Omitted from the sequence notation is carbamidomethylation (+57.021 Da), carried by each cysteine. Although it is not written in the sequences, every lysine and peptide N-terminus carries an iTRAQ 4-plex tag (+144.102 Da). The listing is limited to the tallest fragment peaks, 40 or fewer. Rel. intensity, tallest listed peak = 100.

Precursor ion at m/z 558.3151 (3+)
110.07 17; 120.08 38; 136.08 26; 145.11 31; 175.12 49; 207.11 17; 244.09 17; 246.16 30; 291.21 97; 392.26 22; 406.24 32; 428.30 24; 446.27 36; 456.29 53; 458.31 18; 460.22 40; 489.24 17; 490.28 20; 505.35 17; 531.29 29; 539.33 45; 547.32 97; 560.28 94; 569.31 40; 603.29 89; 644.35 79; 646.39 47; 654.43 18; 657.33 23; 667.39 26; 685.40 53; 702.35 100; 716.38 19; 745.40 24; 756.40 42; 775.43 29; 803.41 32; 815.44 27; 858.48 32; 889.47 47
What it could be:
#1 TPITQVNEVTGTLR (confidence 99%)
Mods: only the fixed ones
Intensity explained: 36%
Bonds covered: 9 of 13
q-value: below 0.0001
From protein: Large ribosomal subunit protein mL49 (Mrpl49, Q9CQ40)
Location: 135-148
Precursor neutral mass: 1671.923 Da
Identified fragments:
145.11 → cleaved tag
175.12 → y1+
246.16 → b1+
428.30 → a3+
446.27 → y4+
456.29 → b3+
539.33 → b4-H2O+
547.32 → y5+
646.39 → y6+
667.39 → b5-H2O+
685.40 → b5+
775.43 → y7+
889.47 → y8+

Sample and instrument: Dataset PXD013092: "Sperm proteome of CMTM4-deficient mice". The specimen is from Mus musculus. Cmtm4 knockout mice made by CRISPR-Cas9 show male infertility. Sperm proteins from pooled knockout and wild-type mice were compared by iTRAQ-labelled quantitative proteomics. Conditions of this sample: material: sperm; itraq mix: Cmtm4 knockout and wild type. Peptides were produced with trypsin as the protease. The measurements were made on Q Exactive.